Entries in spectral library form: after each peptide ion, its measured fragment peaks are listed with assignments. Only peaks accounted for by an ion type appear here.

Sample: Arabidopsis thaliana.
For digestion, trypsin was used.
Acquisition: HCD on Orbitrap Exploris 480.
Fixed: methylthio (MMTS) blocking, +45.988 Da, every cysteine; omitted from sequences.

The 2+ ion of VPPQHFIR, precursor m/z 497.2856
120.081 1 imm(F)
169.134 27 a(2)
175.120 7 y(1)
195.113 2 internal PP
197.129 14 b(2)
226.119 4 internal PQ
286.670 2 y(4)^2
288.204 1 y(2)
323.172 2 internal PPQ
342.185 4 y(5)-NH3^2
350.699 1 y(5)^2
363.179 1 internal PQH
399.226 36 y(6)^2
435.273 4 y(3)
439.239 2 y(7)-NH3^2
447.752 96 y(7)^2
510.247 2 internal PQHF
555.306 1 y(4)-NH3
572.332 13 y(4)
623.331 2 internal PQHFI
683.365 1 y(5)-NH3
700.391 9 y(5)
720.383 2 internal PPQHFI
780.418 4 y(6)-NH3
797.444 100 y(6)
894.497 7 y(7)
Probability: 99%